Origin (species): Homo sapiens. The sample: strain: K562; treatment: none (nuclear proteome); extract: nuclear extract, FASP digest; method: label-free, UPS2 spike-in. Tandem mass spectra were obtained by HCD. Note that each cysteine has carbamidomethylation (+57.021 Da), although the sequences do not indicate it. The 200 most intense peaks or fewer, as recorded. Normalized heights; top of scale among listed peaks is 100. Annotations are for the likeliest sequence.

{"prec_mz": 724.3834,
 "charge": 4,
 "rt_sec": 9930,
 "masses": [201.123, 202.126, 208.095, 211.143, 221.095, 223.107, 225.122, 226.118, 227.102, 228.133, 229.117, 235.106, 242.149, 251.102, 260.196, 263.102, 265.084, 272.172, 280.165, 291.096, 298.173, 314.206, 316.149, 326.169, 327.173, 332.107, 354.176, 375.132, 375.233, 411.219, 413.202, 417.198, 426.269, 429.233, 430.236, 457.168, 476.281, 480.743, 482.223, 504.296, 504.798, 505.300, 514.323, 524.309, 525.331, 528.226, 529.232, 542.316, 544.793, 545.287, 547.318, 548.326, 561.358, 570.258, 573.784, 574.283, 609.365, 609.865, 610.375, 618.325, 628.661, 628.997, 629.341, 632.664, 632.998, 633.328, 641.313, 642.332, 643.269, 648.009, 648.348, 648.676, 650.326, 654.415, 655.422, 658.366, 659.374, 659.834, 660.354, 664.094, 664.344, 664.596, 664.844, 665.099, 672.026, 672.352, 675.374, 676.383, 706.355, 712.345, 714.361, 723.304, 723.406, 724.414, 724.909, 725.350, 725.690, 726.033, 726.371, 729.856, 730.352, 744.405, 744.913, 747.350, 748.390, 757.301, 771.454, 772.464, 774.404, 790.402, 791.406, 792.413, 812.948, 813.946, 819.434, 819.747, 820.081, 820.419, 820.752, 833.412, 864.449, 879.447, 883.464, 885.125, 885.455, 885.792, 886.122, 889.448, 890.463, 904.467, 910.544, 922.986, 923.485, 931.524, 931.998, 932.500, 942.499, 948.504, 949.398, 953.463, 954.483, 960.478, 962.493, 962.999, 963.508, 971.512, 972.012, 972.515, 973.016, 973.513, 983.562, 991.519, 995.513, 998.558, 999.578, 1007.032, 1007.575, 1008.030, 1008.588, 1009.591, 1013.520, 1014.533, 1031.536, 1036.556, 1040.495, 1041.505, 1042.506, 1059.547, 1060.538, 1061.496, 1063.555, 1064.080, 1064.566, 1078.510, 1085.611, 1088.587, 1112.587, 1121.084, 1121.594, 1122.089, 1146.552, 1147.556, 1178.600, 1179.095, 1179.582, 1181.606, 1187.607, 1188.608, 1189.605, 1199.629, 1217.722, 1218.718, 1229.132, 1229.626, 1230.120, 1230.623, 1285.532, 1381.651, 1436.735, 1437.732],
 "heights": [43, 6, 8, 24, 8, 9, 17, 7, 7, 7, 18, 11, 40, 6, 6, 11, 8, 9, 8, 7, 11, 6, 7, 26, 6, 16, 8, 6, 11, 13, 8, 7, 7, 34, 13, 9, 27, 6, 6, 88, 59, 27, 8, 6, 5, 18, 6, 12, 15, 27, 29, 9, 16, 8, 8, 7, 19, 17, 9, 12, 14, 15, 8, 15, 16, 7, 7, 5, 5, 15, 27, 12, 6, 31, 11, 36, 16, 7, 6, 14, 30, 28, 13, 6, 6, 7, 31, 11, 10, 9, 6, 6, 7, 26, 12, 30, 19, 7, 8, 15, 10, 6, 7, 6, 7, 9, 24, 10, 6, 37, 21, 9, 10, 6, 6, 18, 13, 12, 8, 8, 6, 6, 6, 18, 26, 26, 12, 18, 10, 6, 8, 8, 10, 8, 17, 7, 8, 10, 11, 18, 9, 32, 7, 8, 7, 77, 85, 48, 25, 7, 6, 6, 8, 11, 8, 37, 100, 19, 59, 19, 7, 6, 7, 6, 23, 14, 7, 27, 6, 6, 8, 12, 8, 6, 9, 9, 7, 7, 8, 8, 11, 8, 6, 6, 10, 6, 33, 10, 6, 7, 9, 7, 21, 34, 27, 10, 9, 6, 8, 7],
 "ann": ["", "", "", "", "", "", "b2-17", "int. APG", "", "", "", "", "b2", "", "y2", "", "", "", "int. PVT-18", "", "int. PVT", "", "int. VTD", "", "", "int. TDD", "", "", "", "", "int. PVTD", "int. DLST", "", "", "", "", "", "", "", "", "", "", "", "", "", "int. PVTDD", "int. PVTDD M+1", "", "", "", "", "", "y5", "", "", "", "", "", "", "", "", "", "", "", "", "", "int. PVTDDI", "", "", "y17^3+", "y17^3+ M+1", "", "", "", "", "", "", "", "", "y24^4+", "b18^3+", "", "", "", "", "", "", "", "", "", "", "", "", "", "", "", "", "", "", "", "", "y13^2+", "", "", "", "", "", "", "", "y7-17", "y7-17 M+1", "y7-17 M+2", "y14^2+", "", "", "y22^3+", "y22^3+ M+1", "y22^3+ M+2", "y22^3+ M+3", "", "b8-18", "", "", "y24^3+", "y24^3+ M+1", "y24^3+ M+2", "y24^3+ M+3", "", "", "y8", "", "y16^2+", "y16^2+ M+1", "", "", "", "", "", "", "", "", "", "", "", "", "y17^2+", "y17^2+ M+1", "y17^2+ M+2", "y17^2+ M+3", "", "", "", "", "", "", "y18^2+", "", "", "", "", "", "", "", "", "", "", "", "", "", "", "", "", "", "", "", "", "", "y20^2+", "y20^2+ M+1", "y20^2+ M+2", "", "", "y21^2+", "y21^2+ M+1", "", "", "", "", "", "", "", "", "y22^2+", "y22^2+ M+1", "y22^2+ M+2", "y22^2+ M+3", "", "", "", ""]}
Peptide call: LQPVTDDIAPGYHSIVQRPMDLSTIK
Reliability: highly likely
Runners-up: -
PTMs: none; Calculated monoisotopic mass: 2893.5008 Da; Share of listed intensity explained: 31%; Backbone bonds with an ion: 12 of 25; Protein match: Bromodomain-containing protein 8 (BRD8, Q9H0E9); Observed mass: 2893.504 Da; Order not shown by the fragments: L1-Q2, P3-V4, D7-I8, G11-Y12, S14-R18, P19-D21, L22-T24, I25-K26